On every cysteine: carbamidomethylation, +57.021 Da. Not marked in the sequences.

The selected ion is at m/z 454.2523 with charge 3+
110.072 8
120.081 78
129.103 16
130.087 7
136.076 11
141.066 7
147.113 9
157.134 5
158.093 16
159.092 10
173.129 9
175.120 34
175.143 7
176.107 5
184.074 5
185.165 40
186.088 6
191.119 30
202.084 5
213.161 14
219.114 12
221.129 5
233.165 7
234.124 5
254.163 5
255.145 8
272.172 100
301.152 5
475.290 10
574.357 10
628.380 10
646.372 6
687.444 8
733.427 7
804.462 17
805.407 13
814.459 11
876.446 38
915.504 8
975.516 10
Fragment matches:
* 147.113 = y1
* 628.380 = y5
* 814.459 = y6
* 915.504 = y7
* 186.088 = b2
* 129.103 = y1-H2O
* 130.087 = y1-NH3
* 158.093 = a2
* 120.081 = imm(F)
* 159.092 = imm(W)
Sequence: NAIFTWVRPEK (very strong, 99%)
Molecular formula: C64H97N17O16
Matched intensity: 28%
Bond coverage: 5 of 10
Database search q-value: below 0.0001
From protein: Selenoprotein O (NCU01758, F5HCB9)
Organism: Neurospora crassa
Observed mass: 1359.735 Da
Order taken from the database: N1-A2, I3-F4, V7-E10

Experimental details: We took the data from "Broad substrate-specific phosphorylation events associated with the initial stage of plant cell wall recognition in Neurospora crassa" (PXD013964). The material is from Neurospora crassa. Experimental condition: strain: FGSC 2489; genotype: wild type; medium: Vogel's salts, pre-grown on 2% sucrose; treatment: cellobiose; dose: 0.5%; time: 2 minute. Digest: trypsin. Analysis was carried out on Q Exactive.